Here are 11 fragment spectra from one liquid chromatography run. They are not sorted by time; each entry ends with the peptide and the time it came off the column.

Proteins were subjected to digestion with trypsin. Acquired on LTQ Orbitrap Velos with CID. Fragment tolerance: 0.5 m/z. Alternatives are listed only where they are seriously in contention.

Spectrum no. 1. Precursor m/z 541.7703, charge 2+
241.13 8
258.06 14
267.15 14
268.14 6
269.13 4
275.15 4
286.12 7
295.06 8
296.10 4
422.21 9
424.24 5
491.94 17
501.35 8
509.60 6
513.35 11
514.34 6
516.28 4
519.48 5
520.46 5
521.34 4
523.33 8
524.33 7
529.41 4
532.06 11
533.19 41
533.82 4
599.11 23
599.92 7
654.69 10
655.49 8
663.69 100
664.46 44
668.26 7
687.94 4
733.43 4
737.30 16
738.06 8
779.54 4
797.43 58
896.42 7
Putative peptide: WVEM(ox)VFAGK 0.99
Peaks accounted for:
mz,ion
275.15,y3
422.21,y4
668.26,y6
797.43,y7
896.42,y8
286.12,b2
258.06,a2 or y3-NH3
tR = 50.5 min

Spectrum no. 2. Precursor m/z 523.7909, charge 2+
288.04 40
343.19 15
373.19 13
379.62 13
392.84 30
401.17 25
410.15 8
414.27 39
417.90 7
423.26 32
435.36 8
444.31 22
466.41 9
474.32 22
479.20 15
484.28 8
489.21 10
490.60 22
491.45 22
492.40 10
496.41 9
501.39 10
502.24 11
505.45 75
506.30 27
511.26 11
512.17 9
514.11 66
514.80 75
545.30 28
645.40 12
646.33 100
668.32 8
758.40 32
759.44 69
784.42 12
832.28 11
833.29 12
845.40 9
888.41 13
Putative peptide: TGEITTTPVK 0.99
Peaks accounted for:
mz,ion
343.19,y3
444.31,y4
545.30,y5
646.33,y6
759.44,y7
888.41,y8
288.04,b3
401.17,b4
502.24,b5
484.28,b5-H2O
373.19,a4
514.80,prec-H2O++
tR = 26.1 min

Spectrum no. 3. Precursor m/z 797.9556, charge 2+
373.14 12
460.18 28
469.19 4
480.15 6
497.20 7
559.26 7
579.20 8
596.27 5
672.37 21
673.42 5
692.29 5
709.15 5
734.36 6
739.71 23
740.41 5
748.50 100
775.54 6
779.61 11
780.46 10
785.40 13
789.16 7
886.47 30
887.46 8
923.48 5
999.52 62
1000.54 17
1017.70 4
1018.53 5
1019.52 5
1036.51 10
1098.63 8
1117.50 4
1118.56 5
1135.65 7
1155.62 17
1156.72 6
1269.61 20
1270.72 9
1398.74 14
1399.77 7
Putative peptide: VPENGVLTILVSPEK 0.99
Peaks accounted for:
mz,ion
373.14,y3
460.18,y4
559.26,y5
672.37,y6
785.40,y7
886.47,y8
999.52,y9
1098.63,y10
1155.62,y11
1269.61,y12
1398.74,y13
748.50,y14++
497.20,b5
596.27,b6
923.48,b9
1036.51,b10
1135.65,b11
480.15,b5-NH3
579.20,b6-NH3
692.29,b7-NH3
1018.53,b10-H2O
1117.50,b11-H2O
1118.56,b11-NH3
469.19,a5
673.42,y6 isotope
887.46,y8 isotope
1000.54,y9 isotope
1156.72,y11 isotope
1270.72,y12 isotope
1399.77,y13 isotope
tR = 66.3 min

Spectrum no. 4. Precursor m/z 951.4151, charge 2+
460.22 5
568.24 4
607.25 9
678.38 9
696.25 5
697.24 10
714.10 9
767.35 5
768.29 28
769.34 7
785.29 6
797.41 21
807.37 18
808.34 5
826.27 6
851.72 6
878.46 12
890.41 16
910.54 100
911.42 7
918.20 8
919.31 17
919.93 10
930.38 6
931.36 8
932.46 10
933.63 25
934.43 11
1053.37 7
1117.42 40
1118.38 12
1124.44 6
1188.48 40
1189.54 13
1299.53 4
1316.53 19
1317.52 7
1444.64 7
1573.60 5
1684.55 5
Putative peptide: QAEEQQAYM(ox)EAM(ox)ELAK 0.99
Peaks accounted for:
mz,ion
460.22,y4
607.25,y5
678.38,y6
807.37,y7
1117.42,y9
1188.48,y10
1316.53,y11
1444.64,y12
1573.60,y13
851.72,y14++
785.29,b7
1684.55,b14
1299.53,y11-NH3
878.46,y15-H2O++
568.24,b5-H2O
696.25,b6-H2O
697.24,b6-NH3
767.35,b7-H2O
768.29,b7-NH3
930.38,b8-H2O
931.36,b8-NH3
714.10,b6 or y12-H2O++
769.34,b7-NH3 isotope
808.34,y7 isotope
1118.38,y9 isotope
1189.54,y10 isotope
1317.52,y11 isotope
tR = 49.8 min

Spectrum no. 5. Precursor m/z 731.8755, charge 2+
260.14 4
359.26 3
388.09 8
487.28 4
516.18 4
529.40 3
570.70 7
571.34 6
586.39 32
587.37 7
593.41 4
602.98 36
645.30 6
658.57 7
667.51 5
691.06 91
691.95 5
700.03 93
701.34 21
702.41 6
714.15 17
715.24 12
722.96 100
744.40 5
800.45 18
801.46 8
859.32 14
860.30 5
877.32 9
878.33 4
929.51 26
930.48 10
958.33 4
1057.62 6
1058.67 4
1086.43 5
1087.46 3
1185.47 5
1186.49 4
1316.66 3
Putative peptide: EEM(ox)KEVDVQVLK 0.99
Peaks accounted for:
mz,ion
260.14,y2
359.26,y3
487.28,y4
586.39,y5
701.34,y6
800.45,y7
929.51,y8
1057.62,y9
529.40,y9++
602.98,y10++
667.51,y11++
877.32,b7
388.09,b3-H2O
516.18,b4-H2O
645.30,b5-H2O
744.40,b6-H2O
859.32,b7-H2O
958.33,b8-H2O
1086.43,b9-H2O
1185.47,b10-H2O
722.96,prec-H2O++
587.37,y5 isotope
702.41,y6 isotope
801.46,y7 isotope
878.33,b7 isotope
930.48,y8 isotope
1058.67,y9 isotope
tR = 36.5 min

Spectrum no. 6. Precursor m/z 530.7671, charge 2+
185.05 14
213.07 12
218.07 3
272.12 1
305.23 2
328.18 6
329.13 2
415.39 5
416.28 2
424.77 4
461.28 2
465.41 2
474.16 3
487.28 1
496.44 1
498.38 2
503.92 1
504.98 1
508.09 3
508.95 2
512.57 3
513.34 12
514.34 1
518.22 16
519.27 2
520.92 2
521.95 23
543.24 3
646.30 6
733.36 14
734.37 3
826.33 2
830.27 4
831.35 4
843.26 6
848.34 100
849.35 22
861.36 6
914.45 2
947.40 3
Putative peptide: LVDSQGNEAK 0.99
Peaks accounted for:
mz,ion
218.07,y2
461.28,y4
518.22,y5
646.30,y6
733.36,y7
848.34,y8
424.77,y8++
947.40,y9
474.16,y9++
213.07,b2
328.18,b3
543.24,b5
843.26,b8
914.45,b9
830.27,y8-H2O
831.35,y8-NH3
826.33,b8-NH3
185.05,a2
521.95,prec-H2O++
519.27,y5 isotope
734.37,y7 isotope
849.35,y8 isotope
tR = 16.0 min

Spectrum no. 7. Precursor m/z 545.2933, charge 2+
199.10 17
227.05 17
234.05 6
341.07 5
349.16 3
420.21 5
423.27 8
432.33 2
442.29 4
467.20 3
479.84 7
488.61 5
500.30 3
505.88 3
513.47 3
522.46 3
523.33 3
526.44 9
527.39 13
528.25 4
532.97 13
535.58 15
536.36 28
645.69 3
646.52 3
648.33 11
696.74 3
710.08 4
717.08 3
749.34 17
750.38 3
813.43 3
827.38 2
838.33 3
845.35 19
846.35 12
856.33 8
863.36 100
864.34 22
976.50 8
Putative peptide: ILNTDLADSK 0.99
Peaks accounted for:
mz,ion
234.05,y2
349.16,y3
420.21,y4
532.97,y5
648.33,y6
749.34,y7
863.36,y8
432.33,y8++
976.50,y9
488.61,y9++
227.05,b2
341.07,b3
442.29,b4
856.33,b8
845.35,y8-H2O
838.33,b8-H2O
199.10,a2
536.36,prec-H2O++
750.38,y7 isotope
846.35,y8-H2O isotope
864.34,y8 isotope
tR = 37.3 min

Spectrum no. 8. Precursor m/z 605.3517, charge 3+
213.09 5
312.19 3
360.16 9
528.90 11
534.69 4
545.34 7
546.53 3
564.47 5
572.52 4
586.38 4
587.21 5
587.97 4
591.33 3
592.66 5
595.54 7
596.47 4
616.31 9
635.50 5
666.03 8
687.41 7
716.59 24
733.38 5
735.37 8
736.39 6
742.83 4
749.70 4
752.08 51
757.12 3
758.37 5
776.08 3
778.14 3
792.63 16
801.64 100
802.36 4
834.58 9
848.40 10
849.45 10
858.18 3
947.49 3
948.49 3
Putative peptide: VLVATEKPFAAAAVEGIK 0.99
Peaks accounted for:
mz,ion
545.34,y5
616.31,y6
687.41,y7
758.37,y8
666.03,y13++
716.59,y14++
752.08,y15++
801.64,y16++
858.18,y17++
213.09,b2
312.19,b3
564.47,b11++
635.50,b13++
834.58,b17++
792.63,y16-H2O++
546.53,y5 isotope
tR = 49.7 min

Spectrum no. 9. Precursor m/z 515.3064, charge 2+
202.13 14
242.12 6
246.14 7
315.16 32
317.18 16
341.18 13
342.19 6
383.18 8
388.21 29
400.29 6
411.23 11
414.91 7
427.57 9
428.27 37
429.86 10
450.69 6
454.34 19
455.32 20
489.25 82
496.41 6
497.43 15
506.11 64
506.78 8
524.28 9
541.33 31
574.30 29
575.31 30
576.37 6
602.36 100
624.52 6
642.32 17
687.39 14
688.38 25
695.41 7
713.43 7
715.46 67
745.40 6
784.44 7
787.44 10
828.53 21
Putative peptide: SNLLLTAAAR 0.99
Peaks accounted for:
mz,ion
246.14,y2
317.18,y3
388.21,y4
489.25,y5
602.36,y6
715.46,y7
828.53,y8
414.91,y8++
202.13,b2
315.16,b3
428.27,b4
541.33,b5
642.32,b6
713.43,b7
784.44,b8
411.23,b4-NH3
524.28,b5-NH3
695.41,b7-H2O
400.29,a4
506.11,prec-H2O++
tR = 42.4 min

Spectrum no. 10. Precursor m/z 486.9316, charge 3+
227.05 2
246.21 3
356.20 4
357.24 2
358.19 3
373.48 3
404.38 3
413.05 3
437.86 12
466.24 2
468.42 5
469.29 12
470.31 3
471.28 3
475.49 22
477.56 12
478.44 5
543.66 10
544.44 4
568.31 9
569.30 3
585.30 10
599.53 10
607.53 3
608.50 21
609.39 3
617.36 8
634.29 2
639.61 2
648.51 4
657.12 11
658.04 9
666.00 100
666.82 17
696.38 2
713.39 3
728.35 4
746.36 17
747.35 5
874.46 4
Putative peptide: KDELVKEENQVK 0.99
Peaks accounted for:
mz,ion
246.21,y2
617.36,y5
746.36,y6
874.46,y7
437.86,y7++
608.50,y10++
666.00,y11++
585.30,b5
713.39,b6
607.53,b10++
728.35,y6-H2O
227.05,b2-NH3
469.29,b4-NH3
568.31,b5-NH3
543.66,b9++ or y9++
657.12,b11++ or y11-H2O++
569.30,b5-NH3 isotope
747.35,y6 isotope
tR = 20.6 min

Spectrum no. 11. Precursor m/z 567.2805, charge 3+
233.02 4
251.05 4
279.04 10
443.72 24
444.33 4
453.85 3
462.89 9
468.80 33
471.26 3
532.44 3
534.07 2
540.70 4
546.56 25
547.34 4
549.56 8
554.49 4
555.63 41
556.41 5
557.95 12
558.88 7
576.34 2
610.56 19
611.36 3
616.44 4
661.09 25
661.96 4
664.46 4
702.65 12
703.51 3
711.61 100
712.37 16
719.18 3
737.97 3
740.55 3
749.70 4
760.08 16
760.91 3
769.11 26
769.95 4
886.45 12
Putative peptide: YDTTQGRFDGDVVVK 0.99
Peaks accounted for:
mz,ion
444.33,y4
616.44,y6
546.56,y10++
610.56,y11++
661.09,y12++
711.61,y13++
769.11,y14++
279.04,b2
468.80,y13-H2O+++
760.08,y14-H2O++
251.05,a2
702.65,y13-H2O++ or y13-NH3++
tR = 40.1 min